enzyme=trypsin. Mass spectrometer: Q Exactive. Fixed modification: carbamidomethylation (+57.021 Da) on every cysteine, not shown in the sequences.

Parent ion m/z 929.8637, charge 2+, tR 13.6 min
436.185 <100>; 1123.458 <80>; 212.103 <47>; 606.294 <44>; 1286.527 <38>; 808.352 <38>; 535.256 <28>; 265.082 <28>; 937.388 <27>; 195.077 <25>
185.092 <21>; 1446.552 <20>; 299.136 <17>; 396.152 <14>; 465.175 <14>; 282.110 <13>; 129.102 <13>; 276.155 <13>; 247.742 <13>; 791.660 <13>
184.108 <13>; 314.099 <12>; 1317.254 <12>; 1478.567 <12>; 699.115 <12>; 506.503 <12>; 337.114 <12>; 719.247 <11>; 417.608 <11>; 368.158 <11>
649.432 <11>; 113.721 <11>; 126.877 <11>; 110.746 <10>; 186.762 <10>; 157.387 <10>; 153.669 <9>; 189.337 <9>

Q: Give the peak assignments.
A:
- y1-H2O, 129.102
- a2, 184.108
- int(PS), 185.092
- b2-NH3, 195.077
- b2, 212.103
- y2, 276.155
- b3-NH3, 282.110
- b3, 299.136
- b4-NH3, 396.152
- y3, 436.185
- y4, 535.256
- y5, 606.294
- b6-NH3, 719.247
- y7, 808.352
- y8, 937.388
- y10, 1123.458
- y11, 1286.527
- y12, 1446.552

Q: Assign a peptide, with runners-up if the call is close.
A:
  NPSNCYGEESN(+0.98)AVCEK | almost certain